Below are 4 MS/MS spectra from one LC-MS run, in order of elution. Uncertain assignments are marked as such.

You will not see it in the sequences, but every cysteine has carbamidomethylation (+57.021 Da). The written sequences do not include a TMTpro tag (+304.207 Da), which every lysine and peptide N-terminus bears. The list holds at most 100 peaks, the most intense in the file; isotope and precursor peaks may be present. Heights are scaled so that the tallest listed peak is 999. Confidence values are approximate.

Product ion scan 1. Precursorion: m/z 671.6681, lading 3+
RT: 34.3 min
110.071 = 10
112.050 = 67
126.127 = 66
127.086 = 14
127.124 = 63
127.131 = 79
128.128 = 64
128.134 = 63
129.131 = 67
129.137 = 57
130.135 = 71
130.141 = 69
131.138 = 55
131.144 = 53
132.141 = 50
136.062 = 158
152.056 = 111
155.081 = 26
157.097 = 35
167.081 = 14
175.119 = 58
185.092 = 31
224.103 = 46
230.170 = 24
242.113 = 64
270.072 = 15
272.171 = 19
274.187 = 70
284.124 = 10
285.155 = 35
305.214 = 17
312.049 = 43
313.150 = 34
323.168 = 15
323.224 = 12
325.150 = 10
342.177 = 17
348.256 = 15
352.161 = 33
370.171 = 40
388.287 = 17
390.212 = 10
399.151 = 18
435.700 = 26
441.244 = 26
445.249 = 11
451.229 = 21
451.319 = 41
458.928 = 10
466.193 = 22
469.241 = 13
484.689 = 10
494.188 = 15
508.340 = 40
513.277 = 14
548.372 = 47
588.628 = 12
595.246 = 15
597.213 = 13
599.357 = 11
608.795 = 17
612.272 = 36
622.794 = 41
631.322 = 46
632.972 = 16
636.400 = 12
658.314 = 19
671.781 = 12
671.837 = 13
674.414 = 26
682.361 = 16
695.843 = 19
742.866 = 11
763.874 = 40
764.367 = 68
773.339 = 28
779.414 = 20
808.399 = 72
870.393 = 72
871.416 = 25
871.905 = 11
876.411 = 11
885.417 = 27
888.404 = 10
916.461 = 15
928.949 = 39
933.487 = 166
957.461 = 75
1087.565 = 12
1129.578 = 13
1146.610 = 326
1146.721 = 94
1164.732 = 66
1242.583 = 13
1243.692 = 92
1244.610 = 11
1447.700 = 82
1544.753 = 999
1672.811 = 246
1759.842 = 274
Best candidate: no peptide assigned

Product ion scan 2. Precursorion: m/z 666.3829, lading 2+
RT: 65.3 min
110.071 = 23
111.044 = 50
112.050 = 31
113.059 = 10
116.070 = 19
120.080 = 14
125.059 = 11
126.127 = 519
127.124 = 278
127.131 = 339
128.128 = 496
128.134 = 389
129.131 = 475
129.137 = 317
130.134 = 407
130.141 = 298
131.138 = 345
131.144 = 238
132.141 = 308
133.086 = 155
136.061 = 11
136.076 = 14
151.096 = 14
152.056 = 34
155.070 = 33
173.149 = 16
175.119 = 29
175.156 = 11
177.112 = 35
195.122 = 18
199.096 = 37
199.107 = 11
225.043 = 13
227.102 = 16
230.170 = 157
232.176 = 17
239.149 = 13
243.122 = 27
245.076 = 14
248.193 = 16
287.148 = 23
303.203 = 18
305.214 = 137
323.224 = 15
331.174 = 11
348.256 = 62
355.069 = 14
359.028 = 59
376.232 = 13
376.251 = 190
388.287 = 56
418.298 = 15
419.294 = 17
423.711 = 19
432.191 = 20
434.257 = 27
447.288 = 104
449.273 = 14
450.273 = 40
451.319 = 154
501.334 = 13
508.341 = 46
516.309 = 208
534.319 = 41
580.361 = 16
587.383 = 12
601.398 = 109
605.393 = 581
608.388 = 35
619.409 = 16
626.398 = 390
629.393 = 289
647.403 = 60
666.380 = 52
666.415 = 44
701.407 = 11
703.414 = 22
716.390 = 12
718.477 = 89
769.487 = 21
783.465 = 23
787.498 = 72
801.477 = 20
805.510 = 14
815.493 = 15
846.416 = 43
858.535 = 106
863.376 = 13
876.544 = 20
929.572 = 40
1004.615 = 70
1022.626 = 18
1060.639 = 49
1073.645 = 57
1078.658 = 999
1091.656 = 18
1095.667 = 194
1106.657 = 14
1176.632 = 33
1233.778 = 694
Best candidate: AAS(+79.97)LPGK
Match probability: 95%
Chemical formula: C44[13C]14H101N10[15N]4O18P; Matched intensity: 60%; Order not fixed by the main ion series: none
Fragment ions:
tag reporter 126.127
tag reporter 127.124
tag reporter 127.131
tag reporter 128.128
tag reporter 128.134
tag reporter 129.131
tag reporter 129.137
tag reporter 130.134
tag reporter 130.141
tag reporter 131.138
tag reporter 131.144
tag reporter 132.141
cleaved tag 305.214
a1 348.256
b1 376.251
a2 419.294
b2 447.288
y1 451.319
y2 508.341
b3-H3PO4 516.309
y3-H2O 587.383
y3 605.393
b4-H3PO4 629.393
prec 2+ 666.380
y4 718.477
b6-H3PO4 783.465
y5-H3PO4 787.498
y6-H3PO4 858.535

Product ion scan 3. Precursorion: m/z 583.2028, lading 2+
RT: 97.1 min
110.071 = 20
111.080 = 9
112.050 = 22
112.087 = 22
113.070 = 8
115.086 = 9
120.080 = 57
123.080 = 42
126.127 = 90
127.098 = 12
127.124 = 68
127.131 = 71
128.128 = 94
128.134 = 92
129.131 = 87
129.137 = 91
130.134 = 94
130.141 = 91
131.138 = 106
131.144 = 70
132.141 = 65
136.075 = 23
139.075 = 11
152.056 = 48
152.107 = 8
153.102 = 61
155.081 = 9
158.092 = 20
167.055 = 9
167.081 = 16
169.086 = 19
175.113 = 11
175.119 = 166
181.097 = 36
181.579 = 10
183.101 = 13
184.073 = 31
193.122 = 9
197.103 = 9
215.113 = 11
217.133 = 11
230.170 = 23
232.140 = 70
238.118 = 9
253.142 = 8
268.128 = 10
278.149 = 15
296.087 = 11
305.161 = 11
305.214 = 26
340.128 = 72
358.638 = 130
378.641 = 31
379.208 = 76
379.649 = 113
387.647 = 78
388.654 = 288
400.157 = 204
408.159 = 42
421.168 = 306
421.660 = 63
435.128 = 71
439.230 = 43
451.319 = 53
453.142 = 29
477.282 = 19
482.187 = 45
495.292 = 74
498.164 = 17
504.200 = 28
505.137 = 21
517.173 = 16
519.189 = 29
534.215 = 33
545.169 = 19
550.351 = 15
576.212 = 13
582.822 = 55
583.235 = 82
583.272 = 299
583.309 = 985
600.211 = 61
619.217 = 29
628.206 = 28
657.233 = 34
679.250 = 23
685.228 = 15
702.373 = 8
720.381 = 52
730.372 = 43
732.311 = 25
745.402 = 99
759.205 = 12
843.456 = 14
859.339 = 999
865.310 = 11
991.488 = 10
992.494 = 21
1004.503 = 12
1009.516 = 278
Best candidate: unknown

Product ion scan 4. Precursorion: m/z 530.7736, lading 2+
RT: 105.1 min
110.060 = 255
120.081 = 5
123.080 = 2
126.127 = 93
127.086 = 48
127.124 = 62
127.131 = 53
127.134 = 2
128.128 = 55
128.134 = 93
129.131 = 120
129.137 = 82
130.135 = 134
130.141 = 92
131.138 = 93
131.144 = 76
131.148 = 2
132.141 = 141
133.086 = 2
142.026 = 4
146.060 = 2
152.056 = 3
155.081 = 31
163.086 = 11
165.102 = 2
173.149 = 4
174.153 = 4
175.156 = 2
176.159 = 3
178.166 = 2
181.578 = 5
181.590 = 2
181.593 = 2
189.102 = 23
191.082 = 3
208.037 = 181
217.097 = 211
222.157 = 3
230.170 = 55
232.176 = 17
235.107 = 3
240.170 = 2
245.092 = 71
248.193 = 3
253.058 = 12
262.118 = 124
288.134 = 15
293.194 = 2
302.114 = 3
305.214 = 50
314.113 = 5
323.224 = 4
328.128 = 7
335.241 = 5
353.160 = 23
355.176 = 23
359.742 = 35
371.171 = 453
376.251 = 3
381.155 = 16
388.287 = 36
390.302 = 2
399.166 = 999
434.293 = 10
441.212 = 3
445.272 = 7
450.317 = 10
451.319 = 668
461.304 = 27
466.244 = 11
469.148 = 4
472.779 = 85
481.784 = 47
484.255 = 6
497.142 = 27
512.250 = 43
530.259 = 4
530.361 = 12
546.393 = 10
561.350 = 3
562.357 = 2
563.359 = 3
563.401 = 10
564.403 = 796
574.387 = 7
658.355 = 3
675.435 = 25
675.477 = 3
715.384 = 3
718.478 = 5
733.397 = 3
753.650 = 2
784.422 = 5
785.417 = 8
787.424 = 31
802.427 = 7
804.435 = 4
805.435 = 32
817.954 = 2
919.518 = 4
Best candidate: none found

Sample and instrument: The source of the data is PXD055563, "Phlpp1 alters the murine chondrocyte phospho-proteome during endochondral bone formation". The sample is from Mus musculus. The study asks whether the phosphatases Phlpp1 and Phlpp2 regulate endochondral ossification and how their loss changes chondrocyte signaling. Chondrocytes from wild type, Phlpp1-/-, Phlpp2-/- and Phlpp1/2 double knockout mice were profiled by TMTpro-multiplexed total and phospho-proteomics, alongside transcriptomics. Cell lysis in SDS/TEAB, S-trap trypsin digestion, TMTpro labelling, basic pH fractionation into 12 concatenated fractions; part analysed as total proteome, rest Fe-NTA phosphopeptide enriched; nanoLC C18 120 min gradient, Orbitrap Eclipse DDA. Experimental condition: material: chondrocytes; extract: phosphopeptide enriched (Fe-NTA); fraction: 01. Peptides were produced with trypsin as the protease.